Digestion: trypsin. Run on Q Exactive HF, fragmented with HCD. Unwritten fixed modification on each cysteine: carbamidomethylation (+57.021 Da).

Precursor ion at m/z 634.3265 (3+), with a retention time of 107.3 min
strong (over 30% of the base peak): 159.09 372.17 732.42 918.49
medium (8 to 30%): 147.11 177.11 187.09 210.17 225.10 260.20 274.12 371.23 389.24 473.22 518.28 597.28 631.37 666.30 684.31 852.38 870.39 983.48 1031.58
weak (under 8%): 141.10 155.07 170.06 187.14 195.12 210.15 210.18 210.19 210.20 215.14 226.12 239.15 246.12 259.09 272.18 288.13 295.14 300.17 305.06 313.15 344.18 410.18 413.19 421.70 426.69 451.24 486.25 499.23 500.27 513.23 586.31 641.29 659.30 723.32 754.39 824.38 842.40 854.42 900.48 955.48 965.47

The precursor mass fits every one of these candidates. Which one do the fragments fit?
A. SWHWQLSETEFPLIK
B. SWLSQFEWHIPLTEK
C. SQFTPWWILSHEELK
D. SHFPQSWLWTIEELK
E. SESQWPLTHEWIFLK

D; SHFPQSWLWTIEELK.

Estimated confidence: 99%
Marked peaks: y1 = 147.11 | y2 = 260.20 | y3 = 389.24 | y3++ = 195.12 | y4 = 518.28 | y5 = 631.37 | y6 = 732.42 | y7 = 918.49 | y8 = 1031.58 | b2 = 225.10 | b3 = 372.17 | b5 = 597.28 | b6 = 684.31 | b7 = 870.39 | b8 = 983.48 | y3-H2O = 371.23 | y4-H2O = 500.27 | y7-H2O = 900.48 | y7-NH3++ = 451.24 | b6-H2O = 666.30 | b7-H2O = 852.38 | b7-H2O++ = 426.69 | b8-H2O = 965.47 | a7 = 842.40 | a8 = 955.48 | internal TI-CO = 187.14 | internal TI = 215.14 | internal PQ = 226.12 | internal SW-CO = 246.12 | internal EE = 259.09 | internal WL-CO = 272.18 | internal SW = 274.12 | internal WT = 288.13 | internal PQS-H2O = 295.14 | internal WL = 300.17 | internal PQS = 313.15 | internal TIE = 344.18 | internal TIEE = 473.22 | internal WLW = 486.25 | internal PQSW = 499.23 | imm(W) = 159.09